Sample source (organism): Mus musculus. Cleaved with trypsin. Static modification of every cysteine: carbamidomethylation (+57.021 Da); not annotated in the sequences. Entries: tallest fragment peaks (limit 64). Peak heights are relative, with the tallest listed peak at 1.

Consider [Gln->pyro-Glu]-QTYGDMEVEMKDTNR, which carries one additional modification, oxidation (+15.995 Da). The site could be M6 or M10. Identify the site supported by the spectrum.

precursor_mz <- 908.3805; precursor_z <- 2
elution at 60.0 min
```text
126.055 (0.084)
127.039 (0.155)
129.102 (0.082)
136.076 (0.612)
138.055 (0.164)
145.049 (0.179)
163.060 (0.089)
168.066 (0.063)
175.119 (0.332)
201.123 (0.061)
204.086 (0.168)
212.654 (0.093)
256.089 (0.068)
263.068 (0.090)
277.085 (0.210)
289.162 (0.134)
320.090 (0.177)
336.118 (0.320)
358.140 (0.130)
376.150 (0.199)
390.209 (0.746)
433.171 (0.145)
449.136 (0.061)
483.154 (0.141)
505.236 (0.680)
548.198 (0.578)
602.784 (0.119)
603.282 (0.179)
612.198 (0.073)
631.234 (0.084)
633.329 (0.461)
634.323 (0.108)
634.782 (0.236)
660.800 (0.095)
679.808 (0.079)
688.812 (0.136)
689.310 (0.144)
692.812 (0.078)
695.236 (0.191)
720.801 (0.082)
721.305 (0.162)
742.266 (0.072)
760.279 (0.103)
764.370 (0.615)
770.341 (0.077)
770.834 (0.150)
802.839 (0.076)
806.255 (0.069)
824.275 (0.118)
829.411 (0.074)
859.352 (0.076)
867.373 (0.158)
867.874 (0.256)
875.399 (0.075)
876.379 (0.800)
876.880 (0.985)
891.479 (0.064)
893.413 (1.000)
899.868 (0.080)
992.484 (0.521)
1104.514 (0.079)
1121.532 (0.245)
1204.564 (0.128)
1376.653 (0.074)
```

y6 at 764.370, y7 at 893.413 and y8 at 992.484 can be matched with the modification on M6, but not with it on M10. The peptide is [Gln->pyro-Glu]-QTYGDM[Oxidation]EVEMKDTNR, with the modification on M6.

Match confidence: 99%
Labelled peaks: 136.076 imm. Y | 175.119 y1 | 263.068 internal DM[Oxidation] | 277.085 internal M[Oxidation]E | 289.162 y2 | 320.090 internal GDM[Oxidation] | 336.118 internal YGD | 358.140 b3-H2O | 376.150 b3 | 390.209 y3 | 433.171 b4 | 449.136 internal GDM[Oxidation]E | 483.154 internal YGDM[Oxidation] | 505.236 y4 | 548.198 b5 | 602.784 y10-CH4SO++ | 631.234 b6-CH4SO | 633.329 y5 | 634.782 y10++ | 688.812 y12-CH4SO++ | 689.310 y12-CH4SO++ 13C | 695.236 b6 | 720.801 y12++ | 760.279 b7-CH4SO | 764.370 y6 | 824.275 b7 | 859.352 b8-CH4SO | 875.399 y7-H2O | 876.379 y7-NH3 | 893.413 y7 | 899.868 p-NH3++ | 992.484 y8 | 1121.532 y9 | 1204.564 y10-CH4SO